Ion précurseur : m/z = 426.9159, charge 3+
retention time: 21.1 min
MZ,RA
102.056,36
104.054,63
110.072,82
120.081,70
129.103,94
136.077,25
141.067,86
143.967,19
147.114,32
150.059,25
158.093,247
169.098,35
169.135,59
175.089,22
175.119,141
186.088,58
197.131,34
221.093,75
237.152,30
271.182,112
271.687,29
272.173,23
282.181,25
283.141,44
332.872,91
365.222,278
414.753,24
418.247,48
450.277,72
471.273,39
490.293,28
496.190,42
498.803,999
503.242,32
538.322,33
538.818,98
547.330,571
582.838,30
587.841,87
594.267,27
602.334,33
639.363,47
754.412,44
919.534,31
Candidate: NAPPALLEAARR
Confidence: 0.99
Modifications: none | Molecular formula: C55H95N19O16 | Monoisotopic mass: 1277.7204 Da | Error: +4.3 ppm | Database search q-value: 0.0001 | Observed mass: 1277.726 Da
Peak annotations: y1 (175.119), y4++ (237.152), y5 (602.334), y7++ (414.753), y8++ (450.277), y9++ (498.803), y9+++ (332.872), y10++ (547.330), y10+++ (365.222), b2 (186.088), b3 (283.141), y9-NH3++ (490.293), y10-H2O++ (538.322), y10-NH3++ (538.818), a2 (158.093), internal-AP (169.098), internal-PAL (282.181), immonium E (102.056)

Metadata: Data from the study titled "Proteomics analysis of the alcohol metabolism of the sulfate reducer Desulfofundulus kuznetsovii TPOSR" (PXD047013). Source organism: Desulfofundulus sp. TPOSR. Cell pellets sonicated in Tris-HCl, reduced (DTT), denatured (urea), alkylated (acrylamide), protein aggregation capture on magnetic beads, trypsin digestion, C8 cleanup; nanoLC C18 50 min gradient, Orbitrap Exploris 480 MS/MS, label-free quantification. Digestion enzyme: trypsin. Which instrument and fragmentation? Orbitrap Exploris 480 and HCD.